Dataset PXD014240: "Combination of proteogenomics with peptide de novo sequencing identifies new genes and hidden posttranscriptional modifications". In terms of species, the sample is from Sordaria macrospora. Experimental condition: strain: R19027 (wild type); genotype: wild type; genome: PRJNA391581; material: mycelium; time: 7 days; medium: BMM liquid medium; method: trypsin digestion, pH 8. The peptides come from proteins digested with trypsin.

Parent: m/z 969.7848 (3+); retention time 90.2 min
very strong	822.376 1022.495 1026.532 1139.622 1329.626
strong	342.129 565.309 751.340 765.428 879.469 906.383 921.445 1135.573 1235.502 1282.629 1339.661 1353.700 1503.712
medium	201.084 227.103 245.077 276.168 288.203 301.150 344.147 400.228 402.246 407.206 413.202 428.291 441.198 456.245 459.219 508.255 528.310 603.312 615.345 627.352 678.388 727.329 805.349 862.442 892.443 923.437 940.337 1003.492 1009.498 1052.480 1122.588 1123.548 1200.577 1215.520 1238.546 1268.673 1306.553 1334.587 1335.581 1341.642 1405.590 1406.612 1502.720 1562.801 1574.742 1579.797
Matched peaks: 276.168 -> y2, 407.206 -> y3, 508.255 -> y4, 751.340 -> y6, 822.376 -> y7, 921.445 -> y8, 1022.495 -> y9, 1135.573 -> y10, 1282.629 -> y11, 1339.661 -> y12, 1502.720 -> y13, 201.084 -> b2, 1235.502 -> b11, 1334.587 -> b12, 1405.590 -> b13, 805.349 -> y7-NH3, 892.443 -> y16-H2O 2+, 344.147 -> int. DLD, 1335.581 -> b12 13C
Matches:
- AETGKEM[+15.9949]DLDEVAYGFLTVANETMTR (0.99)
Calculated monoisotopic mass: 2906.3314 Da; Matched intensity: 39%; Bond coverage: 14 of 25; Source protein: 5-oxoprolinase (SMACR_03136, A0A8S8ZXX1); Position in protein: 467-492; Stretches of unproven order: A1-E2, T3-E11, N21-E22, T25-R26